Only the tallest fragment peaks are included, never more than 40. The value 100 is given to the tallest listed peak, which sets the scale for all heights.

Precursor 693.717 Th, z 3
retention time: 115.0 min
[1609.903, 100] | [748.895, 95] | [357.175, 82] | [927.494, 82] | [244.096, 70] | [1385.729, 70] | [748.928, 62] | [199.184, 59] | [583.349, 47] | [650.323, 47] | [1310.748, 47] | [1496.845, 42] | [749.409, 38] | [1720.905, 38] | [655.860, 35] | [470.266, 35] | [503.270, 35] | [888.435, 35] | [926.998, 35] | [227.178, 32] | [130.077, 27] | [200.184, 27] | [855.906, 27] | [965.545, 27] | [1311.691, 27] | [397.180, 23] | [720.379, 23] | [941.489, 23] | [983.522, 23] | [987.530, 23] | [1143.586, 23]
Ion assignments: 199.18 [a2], 227.18 [b2], 244.10 [int(DQ)], 470.27 [b4], 503.27 [y5], 583.35 [b5], 650.32 [y6], 655.86 [y12^2+], 720.38 [y13^2+], 748.90 [y14^2+], 888.44 [y8], 927.00 [y17^2+], 965.55 [b9], 983.52 [y18^2+], 1310.75 [y12], 1609.90 [y15], 1720.91 [y16-17]
Assignment: LIDQIGEPVLLTHFPAGMK (confident)
Molecular formula: C96H155N23O26S
Theoretical neutral mass: 2078.1234 Da
Cleavages seen: 10 of 18
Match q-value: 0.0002
Protein: Asparagine--tRNA ligase, cytoplasmic (D915_005168, A0A4E0RYR5)
Protein positions: 426-444
Observed mass: 2078.129 Da
Order taken from the database: D3-Q4, P8-V9, T12-H13, P15-K19

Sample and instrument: The origin of the sample is Fasciola hepatica. The study characterises the protein cargo of extracellular vesicles released in vitro by adult Fasciola hepatica and isolated by a gravity flow dialysis method, comparing it with vesicles from differential centrifugation, and tests their immunomodulatory effects on murine dendritic cells. The deposited data are a shotgun proteomics identification of the gravity-flow vesicles. Conditions of this sample: material: extracellular vesicles from excretory-secretory products; time: adult stage, 5 h culture; extract: gravity flow dialysis isolation. Digestion protease: trypsin.